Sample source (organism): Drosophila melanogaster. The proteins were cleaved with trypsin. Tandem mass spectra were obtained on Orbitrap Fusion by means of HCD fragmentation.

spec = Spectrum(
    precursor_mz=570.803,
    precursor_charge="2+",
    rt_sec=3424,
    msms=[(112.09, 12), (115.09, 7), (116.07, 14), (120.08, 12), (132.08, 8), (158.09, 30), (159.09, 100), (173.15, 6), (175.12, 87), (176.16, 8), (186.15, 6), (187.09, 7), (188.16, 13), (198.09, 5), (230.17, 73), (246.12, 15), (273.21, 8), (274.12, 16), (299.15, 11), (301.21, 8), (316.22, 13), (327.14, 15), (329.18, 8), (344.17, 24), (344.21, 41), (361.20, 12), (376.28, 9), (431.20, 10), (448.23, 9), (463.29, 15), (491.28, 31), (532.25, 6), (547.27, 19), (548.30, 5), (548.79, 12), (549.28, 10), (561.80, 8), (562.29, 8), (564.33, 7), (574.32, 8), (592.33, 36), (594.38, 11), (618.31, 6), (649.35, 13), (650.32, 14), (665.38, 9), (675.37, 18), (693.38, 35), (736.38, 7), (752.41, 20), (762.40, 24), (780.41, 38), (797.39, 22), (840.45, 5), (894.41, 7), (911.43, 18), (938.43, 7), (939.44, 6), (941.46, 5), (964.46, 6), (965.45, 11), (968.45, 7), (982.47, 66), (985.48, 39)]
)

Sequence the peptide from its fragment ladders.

Precursor m/z 570.803, charge 2+, neutral mass 1139.591 Da.

y series, C-terminal residue first, counted from water plus a proton (19.018):
y1 175.12: +156.10 = R
y2 361.20: +186.08 = W
y3 448.23: +87.03 = S
y4 549.28: +101.05 = T
y5 650.32: +101.04 = T
y6 797.39: +147.07 = F
MH+ exceeds the last y ion by 343.21, corresponding to N with the terminal +229.16

From the N-terminus, the b series, with one proton (1.007) as its origin:
b1 344.21: +343.20 = N with the terminal +229.16
b2 491.28: +147.07 = F
b3 592.33: +101.05 = T
b4 693.38: +101.05 = T
b5 780.41: +87.03 = S
Final b -> MH+ less water: 342.18 = a gap that fits R + W (order open)

Matched to [TMT6plex]-NFTTSWR, 1139.593 Da calc.

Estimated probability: 99%
What each peak is:
* 112.09 = Imm-R-NH3
* 120.08 = Imm-F
* 158.09 = y1-NH3
* 159.09 = Imm-W
* 175.12 = y1
* 230.17 = whole tag
* 246.12 = internal SW-CO
* 274.12 = internal SW
* 316.22 = a1
* 344.17 = y2-NH3
* 344.21 = b1
* 361.20 = y2
* 431.20 = y3-NH3
* 448.23 = y3
* 463.29 = a2
* 491.28 = b2
* 532.25 = y4-NH3
* 549.28 = y4
* 561.80 = p-H2O^2+
* 562.29 = p-NH3^2+
* 564.33 = a3
* 574.32 = b3-H2O
* 592.33 = b3
* 650.32 = y5
* 665.38 = a4
* 675.37 = b4-H2O
* 693.38 = b4
* 752.41 = a5
* 762.40 = b5-H2O
* 780.41 = b5
* 797.39 = y6